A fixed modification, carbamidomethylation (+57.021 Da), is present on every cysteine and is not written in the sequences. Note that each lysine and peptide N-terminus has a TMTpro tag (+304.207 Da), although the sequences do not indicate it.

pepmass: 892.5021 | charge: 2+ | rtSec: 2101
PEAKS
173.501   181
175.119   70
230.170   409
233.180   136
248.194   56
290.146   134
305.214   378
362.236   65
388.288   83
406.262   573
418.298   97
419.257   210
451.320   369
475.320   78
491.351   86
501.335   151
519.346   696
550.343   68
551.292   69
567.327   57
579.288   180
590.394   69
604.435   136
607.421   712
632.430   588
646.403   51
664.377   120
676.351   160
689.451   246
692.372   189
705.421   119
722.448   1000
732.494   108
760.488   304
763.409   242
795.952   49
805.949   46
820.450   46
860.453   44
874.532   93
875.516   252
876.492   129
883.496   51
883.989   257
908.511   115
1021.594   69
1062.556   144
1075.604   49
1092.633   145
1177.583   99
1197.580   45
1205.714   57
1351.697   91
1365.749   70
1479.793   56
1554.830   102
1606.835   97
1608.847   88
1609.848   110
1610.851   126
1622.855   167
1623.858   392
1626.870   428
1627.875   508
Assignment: NCLALADDRK [almost certain, 99%]
Formula: C63[13C]14H132N18[15N]4O23S
Monoisotopic mass: 1782.9907 Da
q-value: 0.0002
Source protein: Core histone macro-H2A.1 (Macroh2a1, Q02874)
Protein positions: 292-301
Species: Rattus norvegicus
Observed mass: 1782.990 Da
Identified fragments:
y3	722.448
y2	607.421
whole tag	305.214
y1	451.320
p-NH3++	883.989
b4	763.409
b1	419.257
b3	692.372
b2	579.288
y7	1092.633
b7	1062.556
b5	876.492
a3	664.377
y3-NH3	705.421
y5	908.511
b8	1177.583
y9	1365.749
a2	551.292
y2-NH3	590.394
y6	1021.594
y8	1205.714
p-H2O++	883.496
y7-NH3	1075.604
y4-NH3	820.450

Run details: Species of origin: Rattus norvegicus. The sample: material: whole brain. Enzyme: trypsin. Instrument: Orbitrap Fusion; fragmentation: HCD.